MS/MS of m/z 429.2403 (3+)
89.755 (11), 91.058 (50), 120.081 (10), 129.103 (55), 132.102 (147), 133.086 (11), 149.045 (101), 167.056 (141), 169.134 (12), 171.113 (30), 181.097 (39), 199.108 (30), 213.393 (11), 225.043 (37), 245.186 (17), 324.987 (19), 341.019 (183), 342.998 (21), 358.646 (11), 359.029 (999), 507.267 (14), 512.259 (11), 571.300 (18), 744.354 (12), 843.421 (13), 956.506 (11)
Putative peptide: KEDNEKVPTLL
Est. probability: 90%
Close rivals: -
Formula: C56H96N14O20 | Theoretical neutral mass: 1284.6925 Da | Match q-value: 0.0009 | Organism: Homo sapiens | Measured neutral mass: 1284.699 Da | Residues the ladder does not order: K1-K6, P8-T9
Assigned peaks:
y1: 132.10
y2: 245.19
b9-H2O^2: 512.26
b6: 744.35
b7: 843.42

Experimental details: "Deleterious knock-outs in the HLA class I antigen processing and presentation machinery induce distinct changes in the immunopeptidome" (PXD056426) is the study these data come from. Source organism: Homo sapiens. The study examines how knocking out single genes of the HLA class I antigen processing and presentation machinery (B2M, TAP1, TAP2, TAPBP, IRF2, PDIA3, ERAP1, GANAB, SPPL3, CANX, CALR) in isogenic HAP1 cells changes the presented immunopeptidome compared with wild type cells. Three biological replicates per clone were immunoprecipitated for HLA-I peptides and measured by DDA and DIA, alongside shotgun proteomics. Which protease was used? None; the peptides were measured undigested. Spectra were acquired by HCD fragmentation; the instrument was Q Exactive HF.